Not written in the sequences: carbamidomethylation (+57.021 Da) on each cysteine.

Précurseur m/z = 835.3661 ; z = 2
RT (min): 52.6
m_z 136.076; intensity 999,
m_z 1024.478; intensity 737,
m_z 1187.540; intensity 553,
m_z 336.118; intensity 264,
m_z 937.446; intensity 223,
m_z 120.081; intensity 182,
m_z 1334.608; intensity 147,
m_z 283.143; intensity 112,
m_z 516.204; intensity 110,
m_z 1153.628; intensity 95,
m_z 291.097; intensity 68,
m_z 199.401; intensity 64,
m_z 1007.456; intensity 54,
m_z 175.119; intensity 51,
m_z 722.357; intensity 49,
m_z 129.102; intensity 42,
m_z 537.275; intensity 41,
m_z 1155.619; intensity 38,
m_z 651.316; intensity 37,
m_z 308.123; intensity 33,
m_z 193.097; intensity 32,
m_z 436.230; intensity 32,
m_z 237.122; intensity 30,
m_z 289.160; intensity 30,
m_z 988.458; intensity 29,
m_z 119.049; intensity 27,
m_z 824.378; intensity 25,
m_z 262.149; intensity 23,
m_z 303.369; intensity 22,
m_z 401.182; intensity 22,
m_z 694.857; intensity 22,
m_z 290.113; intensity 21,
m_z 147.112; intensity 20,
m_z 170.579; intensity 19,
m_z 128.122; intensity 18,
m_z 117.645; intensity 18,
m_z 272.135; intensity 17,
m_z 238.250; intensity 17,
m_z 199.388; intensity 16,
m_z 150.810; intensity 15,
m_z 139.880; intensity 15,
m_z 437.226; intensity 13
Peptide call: DGYFYSTNANTFNR
ID confidence: 99%
Runners-up: nothing close
Modified residues: none
Precursor mass error: +0.5 ppm
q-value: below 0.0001
Protein: Gamma-glutamyltransferase-like protein 3 (T03 family) (A0A3Q0KIW6)
Position in protein: 271-284
Species: Schistosoma mansoni
Neutral mass: 1668.718 Da
Stretches of unproven order: D1-Y3, T7-N8
Annotated peaks: 175.12 [y1]; 289.16 [y2]; 436.23 [y3]; 537.28 [y4]; 651.32 [y5]; 722.36 [y6]; 937.45 [y8]; 1024.48 [y9]; 1187.54 [y10]; 1334.61 [y11]; 336.12 [b3]; 272.14 [y2-NH3]; 1007.46 [y9-NH3]; 308.12 [a3]; 120.08 [F immonium]; 136.08 [Y immonium]

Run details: The sample under study is from Schistosoma mansoni. Experimental condition: material: esophageal fragment of adult worm; time: adult, 45 days after mouse infection. Protease for the digest: trypsin. Acquisition was done on Q Exactive HF.